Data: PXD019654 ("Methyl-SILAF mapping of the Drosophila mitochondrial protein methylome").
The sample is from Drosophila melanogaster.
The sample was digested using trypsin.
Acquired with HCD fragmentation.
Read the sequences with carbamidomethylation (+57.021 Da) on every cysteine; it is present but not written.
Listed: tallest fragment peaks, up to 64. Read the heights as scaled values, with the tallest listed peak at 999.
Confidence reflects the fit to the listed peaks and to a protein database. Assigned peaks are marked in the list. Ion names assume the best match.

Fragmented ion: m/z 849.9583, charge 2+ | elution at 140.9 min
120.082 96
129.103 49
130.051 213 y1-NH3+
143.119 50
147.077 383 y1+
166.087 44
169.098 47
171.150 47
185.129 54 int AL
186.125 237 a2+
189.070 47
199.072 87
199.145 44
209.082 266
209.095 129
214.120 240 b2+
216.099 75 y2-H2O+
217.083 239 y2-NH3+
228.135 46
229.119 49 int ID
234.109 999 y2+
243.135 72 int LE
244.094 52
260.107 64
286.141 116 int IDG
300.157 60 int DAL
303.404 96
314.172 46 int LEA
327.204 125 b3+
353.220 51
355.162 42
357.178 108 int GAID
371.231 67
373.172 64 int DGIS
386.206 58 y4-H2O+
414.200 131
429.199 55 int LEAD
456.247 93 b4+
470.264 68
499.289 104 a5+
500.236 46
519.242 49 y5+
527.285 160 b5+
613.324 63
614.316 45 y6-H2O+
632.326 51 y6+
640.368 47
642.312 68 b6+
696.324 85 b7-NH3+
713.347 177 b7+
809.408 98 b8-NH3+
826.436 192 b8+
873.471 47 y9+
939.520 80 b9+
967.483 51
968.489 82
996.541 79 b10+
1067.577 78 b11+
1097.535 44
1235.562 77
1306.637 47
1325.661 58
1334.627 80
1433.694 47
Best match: NVLEADALLGAIDGISQ, probability 0.90
Modified residues: none | Monoisotopic mass: 1697.8836 Da | Mass error: +10.9 ppm | Explained intensity: 68% | Bonds covered: 13 of 16 | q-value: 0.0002 | Species: Drosophila melanogaster | Measured neutral mass: 1697.902 Da | Order not fixed by the main ion series: N1-V2, D13-I15